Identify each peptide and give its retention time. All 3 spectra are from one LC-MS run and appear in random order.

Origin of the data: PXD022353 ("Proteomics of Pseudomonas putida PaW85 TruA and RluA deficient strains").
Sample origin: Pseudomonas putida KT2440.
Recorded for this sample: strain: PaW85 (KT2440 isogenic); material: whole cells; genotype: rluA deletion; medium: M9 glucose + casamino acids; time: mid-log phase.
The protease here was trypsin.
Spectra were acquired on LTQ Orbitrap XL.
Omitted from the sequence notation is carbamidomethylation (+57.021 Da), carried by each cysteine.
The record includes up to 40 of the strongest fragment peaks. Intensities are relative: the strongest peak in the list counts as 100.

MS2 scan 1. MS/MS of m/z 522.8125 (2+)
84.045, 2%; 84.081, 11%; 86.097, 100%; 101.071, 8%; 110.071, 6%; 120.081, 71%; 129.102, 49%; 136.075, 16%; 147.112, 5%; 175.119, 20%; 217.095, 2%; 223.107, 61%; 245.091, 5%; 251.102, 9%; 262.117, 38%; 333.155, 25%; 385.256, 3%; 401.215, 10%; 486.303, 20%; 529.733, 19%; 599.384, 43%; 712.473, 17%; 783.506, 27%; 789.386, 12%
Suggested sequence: FNALLTPLR
Conf.: confident
Peaks accounted for:
84.045, 2% <?>; 84.081, 11% <?>; 86.097, 100% <Imm-L/I>; 101.071, 8% <?>; 110.071, 6% <?>; 120.081, 71% <Imm-F>; 129.102, 49% <?>; 136.075, 16% <?>; 147.112, 5% <?>; 175.119, 20% <y1>; 217.095, 2% <?>; 223.107, 61% <?>; 245.091, 5% <b2-17>; 251.102, 9% <?>; 262.117, 38% <b2>; 333.155, 25% <b3>; 385.256, 3% <y3>; 401.215, 10% <?>; 486.303, 20% <y4>; 529.733, 19% <?>; 599.384, 43% <y5>; 712.473, 17% <y6>; 783.506, 27% <y7>; 789.386, 12% <?>
RT: 152.2 min

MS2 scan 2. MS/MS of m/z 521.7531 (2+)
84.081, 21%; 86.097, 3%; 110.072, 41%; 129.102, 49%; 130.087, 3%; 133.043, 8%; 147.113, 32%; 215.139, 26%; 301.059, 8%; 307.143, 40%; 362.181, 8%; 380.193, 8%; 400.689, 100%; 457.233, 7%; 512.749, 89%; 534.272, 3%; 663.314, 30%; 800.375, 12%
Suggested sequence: ELHEQVCK
Conf.: confident
Peaks accounted for:
84.081, 21% <Imm-K-17>; 86.097, 3% <Imm-L/I>; 110.072, 41% <Imm-H>; 129.102, 49% <y1-18>; 130.087, 3% <y1-17>; 133.043, 8% <Imm-C(cam)>; 147.113, 32% <y1>; 215.139, 26% <a2>; 301.059, 8% <?>; 307.143, 40% <y2>; 362.181, 8% <b3-18>; 380.193, 8% <b3>; 400.689, 100% <y6^2+>; 457.233, 7% <y7^2+>; 512.749, 89% <prec-18^2+>; 534.272, 3% <y4>; 663.314, 30% <y5>; 800.375, 12% <y6>
RT: 32.8 min

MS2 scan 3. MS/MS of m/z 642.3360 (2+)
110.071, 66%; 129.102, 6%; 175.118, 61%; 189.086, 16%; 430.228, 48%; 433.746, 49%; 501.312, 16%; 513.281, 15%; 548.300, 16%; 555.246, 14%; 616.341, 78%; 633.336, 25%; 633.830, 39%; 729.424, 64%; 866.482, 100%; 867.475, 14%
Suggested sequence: TSTQHIDVVQR
Conf.: confident
Peaks accounted for:
110.071, 66% <Imm-H>; 129.102, 6% <?>; 175.118, 61% <y1>; 189.086, 16% <b2>; 430.228, 48% <?>; 433.746, 49% <y7^2+>; 501.312, 16% <y4>; 513.281, 15% <?>; 548.300, 16% <y9^2+>; 555.246, 14% <b5>; 616.341, 78% <y5>; 633.336, 25% <prec-18^2+>; 633.830, 39% <prec-17^2+>; 729.424, 64% <y6>; 866.482, 100% <y7>; 867.475, 14% <?>
RT: 48.1 min